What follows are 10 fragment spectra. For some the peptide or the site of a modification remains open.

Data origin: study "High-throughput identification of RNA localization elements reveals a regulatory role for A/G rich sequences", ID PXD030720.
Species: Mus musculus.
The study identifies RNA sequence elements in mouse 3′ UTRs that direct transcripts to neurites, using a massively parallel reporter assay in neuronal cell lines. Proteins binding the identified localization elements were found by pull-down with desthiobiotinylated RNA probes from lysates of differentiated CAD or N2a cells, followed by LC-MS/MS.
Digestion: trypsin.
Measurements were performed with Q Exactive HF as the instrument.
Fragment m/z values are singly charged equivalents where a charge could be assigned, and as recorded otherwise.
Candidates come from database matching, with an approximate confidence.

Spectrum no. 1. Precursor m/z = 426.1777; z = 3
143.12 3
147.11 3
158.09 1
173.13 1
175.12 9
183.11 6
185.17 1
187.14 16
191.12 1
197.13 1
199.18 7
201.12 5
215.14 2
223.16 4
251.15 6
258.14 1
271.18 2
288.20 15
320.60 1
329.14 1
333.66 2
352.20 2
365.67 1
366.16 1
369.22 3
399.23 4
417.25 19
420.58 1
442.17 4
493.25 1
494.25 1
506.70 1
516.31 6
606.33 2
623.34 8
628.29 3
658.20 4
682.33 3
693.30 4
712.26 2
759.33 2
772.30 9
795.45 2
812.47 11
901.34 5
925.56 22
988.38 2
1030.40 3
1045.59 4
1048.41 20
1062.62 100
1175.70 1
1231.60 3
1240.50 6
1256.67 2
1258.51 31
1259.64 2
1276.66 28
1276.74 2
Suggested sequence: EVFEDAMEIR and a calcium ion in place of two protons (+37.947 Da), position not fixed by the fragments [0.90]
From protein: Nucleolin (Ncl, P09405); Precursor neutral mass: 1275.511 Da
Fragment ions: 1048.41 [y8]; 417.25 [y3]; 288.20 [y2]; 772.30 [y6]; 175.12 [y1]; 901.34 [y7]; 201.12 [a2]; 442.17 [y7-H2O^2]; 658.20 [b5]; 399.23 [y3-H2O]; 1030.40 [y8-H2O]; 271.18 [y2-NH3]; 158.09 [y1-NH3]

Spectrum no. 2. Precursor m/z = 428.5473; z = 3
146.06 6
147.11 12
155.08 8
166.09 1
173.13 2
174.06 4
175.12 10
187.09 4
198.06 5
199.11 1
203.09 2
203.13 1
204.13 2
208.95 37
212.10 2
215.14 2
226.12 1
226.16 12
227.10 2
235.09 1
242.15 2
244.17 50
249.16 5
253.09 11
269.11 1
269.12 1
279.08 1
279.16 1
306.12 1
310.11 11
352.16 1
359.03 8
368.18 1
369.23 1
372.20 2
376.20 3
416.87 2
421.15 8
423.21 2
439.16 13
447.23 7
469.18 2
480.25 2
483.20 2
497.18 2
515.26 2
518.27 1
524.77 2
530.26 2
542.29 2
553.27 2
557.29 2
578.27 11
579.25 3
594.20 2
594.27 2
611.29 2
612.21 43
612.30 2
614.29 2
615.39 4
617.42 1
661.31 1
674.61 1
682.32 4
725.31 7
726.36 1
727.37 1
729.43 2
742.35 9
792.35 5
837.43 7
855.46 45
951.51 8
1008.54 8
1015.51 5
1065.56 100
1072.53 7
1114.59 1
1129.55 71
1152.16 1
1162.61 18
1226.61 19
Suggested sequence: no confident match
Precursor neutral mass: 1282.620 Da

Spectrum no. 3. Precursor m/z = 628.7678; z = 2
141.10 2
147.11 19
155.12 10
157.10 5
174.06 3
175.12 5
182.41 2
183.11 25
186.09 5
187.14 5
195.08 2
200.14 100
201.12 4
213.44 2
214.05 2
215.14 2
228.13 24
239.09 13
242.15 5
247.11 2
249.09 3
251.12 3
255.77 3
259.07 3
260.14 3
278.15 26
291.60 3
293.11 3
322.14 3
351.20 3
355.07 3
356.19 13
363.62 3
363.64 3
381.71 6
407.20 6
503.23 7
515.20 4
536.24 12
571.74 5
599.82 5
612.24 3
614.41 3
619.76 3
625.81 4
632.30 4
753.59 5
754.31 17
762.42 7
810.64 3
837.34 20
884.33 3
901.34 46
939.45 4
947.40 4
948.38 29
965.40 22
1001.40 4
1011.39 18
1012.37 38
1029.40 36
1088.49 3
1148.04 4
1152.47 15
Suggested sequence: NLQM(ox)W(diox)EEMK [0.90]
Modified residues: oxidation on M4 and dioxidation on W5; Molecular formula: C52H81N13O19S2; Calculated monoisotopic mass: 1255.5213 Da; From protein: Bifunctional glutamate/proline--tRNA ligase (Eprs1, Q8CGC7); Precursor neutral mass: 1255.521 Da
Fragment ions: 200.14 [a2]; 901.34 [y6]; 1012.37 [y7-NH3]; 1029.40 [y7]; 278.15 [y2]; 228.13 [b2]; 965.40 [y7-CH4SO]; 837.34 [y6-CH4SO]; 147.11 [y1]; 1011.39 [y7-H2O]; 754.31 [y5]; 356.19 [b3]; 536.24 [y4]; 503.23 [b4]; 407.20 [y3]; 571.74 [y8^2]; 242.15 [int LQ]; 515.20 [y7^2]; 619.76 [p-H2O^2]; 260.14 [y2-H2O]

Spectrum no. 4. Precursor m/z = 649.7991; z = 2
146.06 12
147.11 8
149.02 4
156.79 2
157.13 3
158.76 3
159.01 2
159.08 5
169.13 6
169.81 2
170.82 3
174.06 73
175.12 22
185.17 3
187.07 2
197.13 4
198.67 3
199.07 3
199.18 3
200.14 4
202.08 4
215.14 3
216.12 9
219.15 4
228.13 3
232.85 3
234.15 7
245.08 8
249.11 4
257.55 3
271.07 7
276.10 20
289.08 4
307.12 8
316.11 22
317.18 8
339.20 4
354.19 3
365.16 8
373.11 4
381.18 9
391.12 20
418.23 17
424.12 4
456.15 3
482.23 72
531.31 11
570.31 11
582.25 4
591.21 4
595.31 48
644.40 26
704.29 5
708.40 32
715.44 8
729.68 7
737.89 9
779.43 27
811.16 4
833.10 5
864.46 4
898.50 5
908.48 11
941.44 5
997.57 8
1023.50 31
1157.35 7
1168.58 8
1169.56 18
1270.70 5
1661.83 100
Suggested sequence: GW(diox)DEALLTM(ox)SK [0.90]
Modified residues: dioxidation on W2 and oxidation on M9; Molecular formula: C55H87N13O21S; Calculated monoisotopic mass: 1297.5860 Da; From protein: Peptidyl-prolyl cis-trans isomerase FKBP3 (Fkbp3, Q62446); Precursor neutral mass: 1297.584 Da
Fragment ions: 482.23 [y4]; 595.31 [y5]; 708.40 [y6]; 1023.50 [y9]; 779.43 [y7]; 644.40 [y6-CH4SO]; 316.11 [int DEA]; 276.10 [b2]; 391.12 [b3]; 418.23 [y4-CH4SO]; 908.48 [y8]; 531.31 [y5-CH4SO]; 381.18 [y3]; 715.44 [y7-CH4SO]; 317.18 [y3-CH4SO]; 147.11 [y1]; 234.15 [y2]; 704.29 [b6]; 591.21 [b5]; 373.11 [b3-H2O]

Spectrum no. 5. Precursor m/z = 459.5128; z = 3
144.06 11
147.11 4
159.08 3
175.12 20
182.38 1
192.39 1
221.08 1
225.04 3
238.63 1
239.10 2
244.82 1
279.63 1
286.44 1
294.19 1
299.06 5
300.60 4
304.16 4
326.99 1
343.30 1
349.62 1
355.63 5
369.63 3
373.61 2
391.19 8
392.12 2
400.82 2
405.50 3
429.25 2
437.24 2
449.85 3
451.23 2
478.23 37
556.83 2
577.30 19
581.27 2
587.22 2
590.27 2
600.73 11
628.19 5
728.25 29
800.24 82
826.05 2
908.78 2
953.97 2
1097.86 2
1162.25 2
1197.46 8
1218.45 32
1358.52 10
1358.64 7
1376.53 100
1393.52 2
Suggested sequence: SASSGAEGDVSSER and a calcium ion in place of two protons (+37.947 Da), position not fixed by the fragments [0.90]
From protein: D-aminoacyl-tRNA deacylase 1 (Dtd1, Q9DD18); Precursor neutral mass: 1375.517 Da
Fragment ions: 1376.53 [p]; 800.24 [b9]; 478.23 [y4]; 1218.45 [y12]; 175.12 [y1]; 577.30 [y5]; 600.73 [y12-H2O^2]; 391.19 [y3]; 628.19 [b7]; 304.16 [y2]; 159.08 [b2]

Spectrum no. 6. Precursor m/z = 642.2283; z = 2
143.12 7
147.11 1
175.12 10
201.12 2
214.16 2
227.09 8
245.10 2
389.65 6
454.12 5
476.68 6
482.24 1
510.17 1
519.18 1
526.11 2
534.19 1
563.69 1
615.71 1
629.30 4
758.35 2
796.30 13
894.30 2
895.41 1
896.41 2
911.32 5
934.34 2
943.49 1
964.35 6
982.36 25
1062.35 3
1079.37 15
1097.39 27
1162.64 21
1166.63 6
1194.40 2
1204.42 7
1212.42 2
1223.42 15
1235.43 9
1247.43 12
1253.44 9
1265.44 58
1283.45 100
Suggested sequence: ADDADEFGYSR, carrying a calcium ion in place of two protons (+37.947 Da) at an undetermined site [0.90]
From protein: Staphylococcal nuclease domain-containing protein 1 (Snd1, Q78PY7); Precursor neutral mass: 1282.442 Da
Fragment ions: 1283.45 [p]; 1097.39 [y9]; 982.36 [y8]; 1079.37 [y9-H2O]; 175.12 [y1]; 964.35 [y8-H2O]; 911.32 [y7]; 629.30 [y5]; 894.30 [y7-NH3]; 1194.40 [y10-H2O]; 1212.42 [y10]; 526.11 [b5]; 758.35 [y6]; 482.24 [y4]

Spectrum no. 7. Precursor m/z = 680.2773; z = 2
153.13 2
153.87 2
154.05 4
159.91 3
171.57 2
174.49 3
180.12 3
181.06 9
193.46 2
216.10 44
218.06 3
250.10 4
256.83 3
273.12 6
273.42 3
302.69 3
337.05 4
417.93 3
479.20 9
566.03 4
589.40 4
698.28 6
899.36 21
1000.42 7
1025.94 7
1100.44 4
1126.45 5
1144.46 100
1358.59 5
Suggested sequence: SQGSTSNSDW(diox)MK [0.30] or SQGSTSNSDWM(diox)K [0.05]
Precursor neutral mass: 1358.540 Da
Fragment ions (first sequence): 1144.46 [y10]; 216.10 [b2]; 899.36 [y7]; 479.20 [y3-NH3]; 273.12 [b3]; 698.28 [y5]; 1126.45 [y10-H2O]

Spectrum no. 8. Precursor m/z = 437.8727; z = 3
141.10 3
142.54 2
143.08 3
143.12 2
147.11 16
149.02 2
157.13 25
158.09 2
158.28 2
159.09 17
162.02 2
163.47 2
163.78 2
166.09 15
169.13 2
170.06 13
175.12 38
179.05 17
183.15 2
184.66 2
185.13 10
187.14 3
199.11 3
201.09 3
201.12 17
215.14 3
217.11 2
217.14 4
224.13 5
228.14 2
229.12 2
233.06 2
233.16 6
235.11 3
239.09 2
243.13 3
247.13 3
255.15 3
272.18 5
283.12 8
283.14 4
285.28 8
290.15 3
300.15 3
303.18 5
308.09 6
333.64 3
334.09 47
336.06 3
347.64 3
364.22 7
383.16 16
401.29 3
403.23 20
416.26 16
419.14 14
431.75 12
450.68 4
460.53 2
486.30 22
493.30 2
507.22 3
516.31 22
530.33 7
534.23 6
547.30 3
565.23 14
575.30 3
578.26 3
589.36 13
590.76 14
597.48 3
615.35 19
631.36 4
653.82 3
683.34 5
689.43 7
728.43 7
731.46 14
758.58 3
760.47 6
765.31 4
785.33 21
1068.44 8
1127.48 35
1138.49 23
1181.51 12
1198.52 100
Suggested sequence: LANIDEAMLQR and a calcium ion in place of two protons (+37.947 Da), position not fixed by the fragments [0.90]
From protein: Arginine--tRNA ligase, cytoplasmic (Rars1, Q9D0I9); Precursor neutral mass: 1310.596 Da
Fragment ions: 1198.52 [y10]; 175.12 [y1]; 1127.48 [y9]; 157.13 [a2]; 416.26 [y3]; 565.23 [b5]; 590.76 [y10-H2O^2]; 1181.51 [y10-NH3]; 185.13 [b2]; 303.18 [y2]; 765.31 [b7]; 450.68 [y7^2]; 547.30 [y4]; 507.22 [y8^2]; 158.09 [y1-NH3]

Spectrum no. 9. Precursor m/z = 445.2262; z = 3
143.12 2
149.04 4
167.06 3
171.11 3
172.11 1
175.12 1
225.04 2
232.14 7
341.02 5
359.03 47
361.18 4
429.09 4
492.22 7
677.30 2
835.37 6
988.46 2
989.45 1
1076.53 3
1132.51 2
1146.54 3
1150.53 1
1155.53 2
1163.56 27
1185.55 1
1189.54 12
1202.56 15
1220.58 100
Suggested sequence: LGSGR(me2)GTGQMEGR [0.85]
Modified residues: dimethylation on R5; Molecular formula: C52H92N20O19S; Calculated monoisotopic mass: 1332.6568 Da; From protein: Ras GTPase-activating protein-binding protein 2 (G3bp2, P97379); Precursor neutral mass: 1332.657 Da
Fragment ions: 1220.58 [y12]; 1163.56 [y11]; 1202.56 [y12-H2O]; 232.14 [y2]; 492.22 [y4]; 835.37 [y8]; 361.18 [y3]; 1146.54 [y11-NH3]; 1076.53 [y10]; 171.11 [b2]; 677.30 [y6]; 143.12 [a2]; 175.12 [y1]

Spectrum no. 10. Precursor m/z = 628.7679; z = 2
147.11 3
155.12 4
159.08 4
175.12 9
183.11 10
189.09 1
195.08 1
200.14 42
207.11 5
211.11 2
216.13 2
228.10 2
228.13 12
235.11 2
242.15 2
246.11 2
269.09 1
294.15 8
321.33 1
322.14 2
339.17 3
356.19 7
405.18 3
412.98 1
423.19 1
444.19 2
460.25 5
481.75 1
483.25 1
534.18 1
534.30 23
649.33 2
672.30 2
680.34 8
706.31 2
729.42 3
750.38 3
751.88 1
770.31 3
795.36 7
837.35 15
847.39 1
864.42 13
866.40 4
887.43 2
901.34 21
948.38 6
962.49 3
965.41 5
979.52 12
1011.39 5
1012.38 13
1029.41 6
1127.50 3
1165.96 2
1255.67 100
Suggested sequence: NLQMW(diox)EEM(ox)K [0.85]
Modified residues: dioxidation on W5 and oxidation on M8; Molecular formula: C52H81N13O19S2; Calculated monoisotopic mass: 1255.5213 Da; From protein: Bifunctional glutamate/proline--tRNA ligase (Eprs1, Q8CGC7); Precursor neutral mass: 1255.521 Da
Fragment ions: 200.14 [a2]; 901.34 [y6]; 837.35 [y6-CH4SO]; 1012.38 [y7-NH3]; 228.13 [b2]; 294.15 [y2]; 356.19 [b3]; 1029.41 [y7]; 965.41 [y7-CH4SO]; 1011.39 [y7-H2O]; 147.11 [y1]; 339.17 [b3-NH3]; 770.31 [y5]; 405.18 [y3-H2O]; 211.11 [b2-NH3]; 706.31 [y5-CH4SO]; 423.19 [y3]